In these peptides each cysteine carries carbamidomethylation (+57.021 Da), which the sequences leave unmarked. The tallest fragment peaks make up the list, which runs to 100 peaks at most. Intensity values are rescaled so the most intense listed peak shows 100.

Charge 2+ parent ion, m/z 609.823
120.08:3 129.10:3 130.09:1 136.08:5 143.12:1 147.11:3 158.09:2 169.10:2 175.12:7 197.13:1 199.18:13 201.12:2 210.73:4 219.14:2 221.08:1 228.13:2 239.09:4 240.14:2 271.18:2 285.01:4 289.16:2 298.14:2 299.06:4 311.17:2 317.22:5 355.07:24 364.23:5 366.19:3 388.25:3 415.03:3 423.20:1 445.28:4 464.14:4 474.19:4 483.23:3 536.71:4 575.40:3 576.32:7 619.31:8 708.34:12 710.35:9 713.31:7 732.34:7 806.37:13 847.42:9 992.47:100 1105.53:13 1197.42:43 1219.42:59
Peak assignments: [(129.10, "y1-H2O"), (130.09, "y1-NH3"), (147.11, "y1"), (199.18, "a2"), (317.22, "y3"), (388.25, "y4"), (445.28, "y5"), (576.32, "y6"), (806.37, "y8"), (992.47, "y10")]
Likeliest peptide: IISVDDMGAGIK [99%]
PTMs: none | Elemental formula: C52H91N13O18S | Calculated mass: 1217.6326 Da | Protein match: Pyruvate kinase (CHLRE_06g280950v5, A0A2K3DPM5) | Residues the ladder does not order: S3-V4, G10-I11

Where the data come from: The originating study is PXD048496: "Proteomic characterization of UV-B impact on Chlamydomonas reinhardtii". The sample derives from Chlamydomonas reinhardtii. Recorded for this sample: material: cells, membrane-enriched pellet; treatment: UV-B; time: 16 h; medium: High Salt Medium. Digestion: trypsin. MS used: Q Exactive HF.